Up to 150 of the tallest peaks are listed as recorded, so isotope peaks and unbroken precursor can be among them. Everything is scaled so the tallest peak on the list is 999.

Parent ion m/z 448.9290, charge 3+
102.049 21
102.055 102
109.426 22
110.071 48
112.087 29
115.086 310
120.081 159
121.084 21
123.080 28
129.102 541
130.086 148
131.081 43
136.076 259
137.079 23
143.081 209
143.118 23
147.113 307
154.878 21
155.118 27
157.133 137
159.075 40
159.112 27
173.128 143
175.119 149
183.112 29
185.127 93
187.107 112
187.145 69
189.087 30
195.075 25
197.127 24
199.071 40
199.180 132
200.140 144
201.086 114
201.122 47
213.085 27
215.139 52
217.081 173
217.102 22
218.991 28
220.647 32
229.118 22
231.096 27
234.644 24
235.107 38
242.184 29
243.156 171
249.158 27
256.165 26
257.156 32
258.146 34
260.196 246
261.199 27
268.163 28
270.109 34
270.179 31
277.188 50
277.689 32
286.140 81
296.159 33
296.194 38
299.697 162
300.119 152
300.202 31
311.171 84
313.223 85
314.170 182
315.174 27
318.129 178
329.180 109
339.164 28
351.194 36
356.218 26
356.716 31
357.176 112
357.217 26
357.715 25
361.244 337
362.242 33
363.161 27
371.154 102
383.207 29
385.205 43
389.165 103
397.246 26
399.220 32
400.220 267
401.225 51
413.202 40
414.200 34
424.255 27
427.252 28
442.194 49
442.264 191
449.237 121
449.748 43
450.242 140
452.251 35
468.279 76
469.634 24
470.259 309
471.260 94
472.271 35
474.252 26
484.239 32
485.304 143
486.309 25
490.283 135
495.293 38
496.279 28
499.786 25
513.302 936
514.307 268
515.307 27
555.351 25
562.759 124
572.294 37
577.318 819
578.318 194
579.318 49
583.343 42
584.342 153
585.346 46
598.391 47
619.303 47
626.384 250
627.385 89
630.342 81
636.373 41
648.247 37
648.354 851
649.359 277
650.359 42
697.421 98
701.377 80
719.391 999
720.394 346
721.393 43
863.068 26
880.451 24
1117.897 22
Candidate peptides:
1. AKEALIAASETLK | almost certain
Modified residues: none
Calculated mass: 1343.7660 Da
Matched intensity: 71%
Source protein: Structural maintenance of chromosomes protein 4 (SMC4, Q9NTJ3)
Organism: Homo sapiens
Measured neutral mass: 1343.765 Da
Order taken from the database: A1-K2
Fragment annotation: 719.391: y7, 513.302: b5, 648.354: y6, 577.318: y5, 129.102: y1-H2O, 720.394: y7 isotope, 361.244: y3, 115.086: internal AA-CO, 147.113: y1, 649.359: y6 isotope, 514.307: b5 isotope, 400.220: b4, 626.384: b6, 260.196: y2, 143.081: internal AA, 578.318: y5 isotope, 442.264: internal KEAL, 314.170: internal EAL, 318.129: internal SET, 217.081: internal SE, 300.119: internal SET-H2O, 130.086: y1-NH3, 200.140: b2, 485.304: a5, 157.133: internal AL-CO, 490.283: y4, 201.086: internal EA, 329.180: b3, 389.165: internal ASET, 102.055: Imm-E, 697.421: b7, 185.127: internal AL, 627.385: b6 isotope, 311.171: b3-H2O, 630.342: y6-H2O, 701.377: y7-H2O, 187.145: internal TL-CO, 215.139: internal TL, 401.225: b4 isotope, 579.318: y5 2nd isotope, 598.391: a6, 721.393: y7 2nd isotope, 131.081: internal AS-CO, 650.359: y6 2nd isotope, 199.071: internal SE-H2O, 159.075: internal AS, 495.293: b5-H2O, 351.194: y7-H2O 2+, 472.271: y4-H2O, 258.146: internal KE, 296.159: internal EAL-H2O, 257.156: b5 2+, 189.087: internal SE-CO, 242.184: y2-H2O, 183.112: b2-NH3, 427.252: internal EALI, 496.279: b5-NH3, 315.174: internal EAL isotope, 515.307: b5 2nd isotope, 231.096: internal ET, 213.085: internal ET-H2O, 261.199: y2 isotope, 256.165: internal IAA, 486.309: a5 isotope, 197.127: internal TL-H2O

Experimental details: This one is from Homo sapiens. Proteolytic enzyme: trypsin. Precursor fragmentation: HCD.